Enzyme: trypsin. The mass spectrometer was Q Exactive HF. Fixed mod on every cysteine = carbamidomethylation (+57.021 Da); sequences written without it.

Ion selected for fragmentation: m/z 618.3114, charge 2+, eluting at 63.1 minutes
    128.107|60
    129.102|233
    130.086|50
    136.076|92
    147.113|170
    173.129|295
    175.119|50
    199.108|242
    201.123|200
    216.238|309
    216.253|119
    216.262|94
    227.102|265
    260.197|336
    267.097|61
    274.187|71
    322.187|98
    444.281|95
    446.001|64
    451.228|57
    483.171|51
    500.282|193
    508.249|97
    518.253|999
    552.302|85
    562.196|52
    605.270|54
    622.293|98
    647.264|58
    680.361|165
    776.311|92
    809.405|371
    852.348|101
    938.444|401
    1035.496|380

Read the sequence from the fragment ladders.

For the precursor at m/z 618.3114 in charge state 2+, the neutral mass is 1234.608 Da.

The y series goes from the C-terminus, and its starting value is water plus a proton (19.018):
y1 147.113: +128.095 = K
y2 260.197: +113.084 = L/I
y4 552.302: +292.105 = possibly E + Y (order not shown)
y5 680.361: +128.059 = Q
y6 809.405: +129.044 = E
y7 938.444: +129.039 = E
y8 1035.496: +97.052 = P
Gap between the last y ion and the whole peptide (MH+): 200.12 = possibly L/I + S, or T + V (order not shown)

Reading, N- to C-terminus: (200.12 Da)PEEQ(292.105 Da)LK (unresolved stretches are given as masses). L = Leu or Ile.

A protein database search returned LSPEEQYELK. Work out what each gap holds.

Gap 200.12 -> LS (200.116)
Gap 292.105 -> YE (292.106)
Peptide mass: 1234.608 Da (calculated).

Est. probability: 99%
Peak assignments:
y1: 147.11
y2: 260.20
y4: 552.30
y5: 680.36
y6: 809.41
y7: 938.44
y8: 1035.50
y8 2+: 518.25
b2: 201.12
y1-H2O: 129.10
y1-NH3: 130.09
a2: 173.13
int. PE-CO: 199.11
int. PE: 227.10
int. PEEQY: 647.26
int. PEEQYE: 776.31
immonium Y: 136.08